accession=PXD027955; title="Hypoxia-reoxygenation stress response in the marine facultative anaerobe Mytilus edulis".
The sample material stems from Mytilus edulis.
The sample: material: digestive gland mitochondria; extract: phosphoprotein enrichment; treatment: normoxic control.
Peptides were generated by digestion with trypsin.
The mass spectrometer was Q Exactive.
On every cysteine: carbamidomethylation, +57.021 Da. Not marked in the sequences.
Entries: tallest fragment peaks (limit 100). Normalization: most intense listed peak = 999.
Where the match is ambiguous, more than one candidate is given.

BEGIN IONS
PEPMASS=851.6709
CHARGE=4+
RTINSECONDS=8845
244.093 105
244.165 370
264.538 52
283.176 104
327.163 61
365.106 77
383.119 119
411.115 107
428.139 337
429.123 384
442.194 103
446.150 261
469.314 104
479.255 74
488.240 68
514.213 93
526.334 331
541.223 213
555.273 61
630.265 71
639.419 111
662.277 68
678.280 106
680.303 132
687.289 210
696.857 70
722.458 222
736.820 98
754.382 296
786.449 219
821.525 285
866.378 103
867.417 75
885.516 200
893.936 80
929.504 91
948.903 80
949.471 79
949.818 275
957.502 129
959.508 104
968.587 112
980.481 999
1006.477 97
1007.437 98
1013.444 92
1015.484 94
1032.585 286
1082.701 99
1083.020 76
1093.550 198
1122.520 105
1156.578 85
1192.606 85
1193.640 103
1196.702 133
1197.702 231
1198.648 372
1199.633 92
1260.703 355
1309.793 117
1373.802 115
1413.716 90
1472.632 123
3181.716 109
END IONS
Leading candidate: QDSDIPQTDTHWFSESGVIDLFVM[Oxidation]LGPKPK [90%]
Mods: oxidation on M24 | Chemical formula: C153H231N37O49S | Theoretical neutral mass: 3402.6442 Da | Bond coverage: 11 of 29 | Protein: Glucosidase II subunit alpha (MEDL_10364, A0A8S3QER1) | Precursor neutral mass: 3402.654 Da | Order not fixed by the main ion series: Q1-D2, S3-D4, I5-V18, D20-L21, P27-K28, P29-K30
Annotated peaks:
* 244.093 = b2
* 244.165 = y2
* 283.176 = internal GPK
* 428.139 = b4-18
* 429.123 = b4-17
* 442.194 = internal PQTD
* 446.150 = b4
* 469.314 = y4
* 526.334 = y5
* 541.223 = b5-18
* 639.419 = y6
* 680.303 = internal PQTDTH
* 722.458 = y7-64
* 786.449 = y7
* 821.525 = y8-64
* 885.516 = y8
* 968.587 = y9-64
* 1007.437 = b18-17^2
* 1032.585 = y9
* 1196.702 = y11-64
* 1260.703 = y11
* 1309.793 = y12-64
* 1373.802 = y12